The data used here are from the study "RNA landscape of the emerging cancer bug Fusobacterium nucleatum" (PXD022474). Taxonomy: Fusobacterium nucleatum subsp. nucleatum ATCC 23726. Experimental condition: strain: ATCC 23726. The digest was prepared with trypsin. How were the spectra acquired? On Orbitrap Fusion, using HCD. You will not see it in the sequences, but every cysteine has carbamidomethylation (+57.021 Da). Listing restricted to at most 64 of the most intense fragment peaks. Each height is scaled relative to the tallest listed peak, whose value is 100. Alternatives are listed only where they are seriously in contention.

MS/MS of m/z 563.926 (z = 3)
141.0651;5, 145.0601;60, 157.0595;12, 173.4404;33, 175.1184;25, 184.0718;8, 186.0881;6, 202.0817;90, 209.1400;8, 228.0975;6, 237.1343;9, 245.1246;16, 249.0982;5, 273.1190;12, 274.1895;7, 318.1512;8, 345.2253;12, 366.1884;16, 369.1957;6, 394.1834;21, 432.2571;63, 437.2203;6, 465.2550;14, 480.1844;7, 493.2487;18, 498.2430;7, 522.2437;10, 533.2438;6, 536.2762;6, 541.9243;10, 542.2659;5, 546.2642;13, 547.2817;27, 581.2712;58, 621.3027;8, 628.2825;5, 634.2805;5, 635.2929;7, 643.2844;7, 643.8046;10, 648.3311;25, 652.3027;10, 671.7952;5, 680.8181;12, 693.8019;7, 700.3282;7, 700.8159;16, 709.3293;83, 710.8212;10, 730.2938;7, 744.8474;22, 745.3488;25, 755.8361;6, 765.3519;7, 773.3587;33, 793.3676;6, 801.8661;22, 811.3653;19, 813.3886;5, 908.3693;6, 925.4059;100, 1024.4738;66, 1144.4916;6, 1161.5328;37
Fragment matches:
141.07: b2-H2O
175.12: y1
186.09: int. GAG
273.12: int. SGAG
274.19: y2
345.23: y3
432.26: y4
547.28: y5
581.27: y10 2+
648.33: y6
693.80: y13-NH3 2+
811.37: y7
908.37: y8-NH3
925.41: y8
1024.47: y9
1161.53: y10
Proposed peptide: ASGAGGQHVNM(diox)TDSAVR
Match probability: 85%
PTMs: dioxidation on M11 | Molecular formula: C65H108N24O27S | Intensity explained: 40% | Bond coverage: 10 of 16 | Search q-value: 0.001 | Taxon: Fusobacterium nucleatum | Observed mass: 1688.756 Da | Stretches of unproven order: A1-Q7